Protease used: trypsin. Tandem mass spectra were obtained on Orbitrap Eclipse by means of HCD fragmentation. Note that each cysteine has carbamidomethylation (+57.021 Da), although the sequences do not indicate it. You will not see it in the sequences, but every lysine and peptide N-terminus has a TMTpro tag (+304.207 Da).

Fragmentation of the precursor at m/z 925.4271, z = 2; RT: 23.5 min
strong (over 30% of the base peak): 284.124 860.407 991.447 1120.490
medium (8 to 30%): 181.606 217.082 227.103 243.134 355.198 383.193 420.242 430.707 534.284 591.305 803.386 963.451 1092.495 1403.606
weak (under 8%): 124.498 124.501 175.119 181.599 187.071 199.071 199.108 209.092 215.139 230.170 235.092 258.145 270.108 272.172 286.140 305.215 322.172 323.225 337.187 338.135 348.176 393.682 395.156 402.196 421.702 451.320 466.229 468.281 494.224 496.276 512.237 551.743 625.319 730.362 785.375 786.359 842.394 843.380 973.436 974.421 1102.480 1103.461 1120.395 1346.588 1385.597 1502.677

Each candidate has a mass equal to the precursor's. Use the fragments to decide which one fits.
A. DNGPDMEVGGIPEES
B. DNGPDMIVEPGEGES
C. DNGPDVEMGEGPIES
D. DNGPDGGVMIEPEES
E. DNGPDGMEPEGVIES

E, DNGPDGMEPEGVIES. Matches (b and y ions) = 5 for A, 5 for B, 7 for C, 6 for D and 13 for E.

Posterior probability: 99%
What each peak is: EG internal at 187.071 | EP-CO internal at 199.108 | EP-H2O internal at 209.092 | IE-CO internal at 215.139 | y2-H2O at 217.082 | EP internal at 227.103 | y2 at 235.092 | IE internal at 243.134 | GPD internal at 270.108 | PEG internal at 284.124 | EGV internal at 286.140 | whole tag at 305.215 | y3 at 348.176 | PEGV internal at 383.193 | b1 at 420.242 | PEGVI internal at 496.276 | b2 at 534.284 | b3 at 591.305 | PEGVIE internal at 625.319 | y7 at 730.362 | b5-H2O at 785.375 | b5-NH3 at 786.359 | b5 at 803.386 | b6-H2O at 842.394 | b6-NH3 at 843.380 | b6 at 860.407 | a7 at 963.451 | b7-H2O at 973.436 | b7-NH3 at 974.421 | b7 at 991.447 | a8 at 1092.495 | b8-H2O at 1102.480 | b8-NH3 at 1103.461 | b8 at 1120.490 | b10 at 1346.588 | b11-H2O at 1385.597 | b11 at 1403.606 | b12 at 1502.677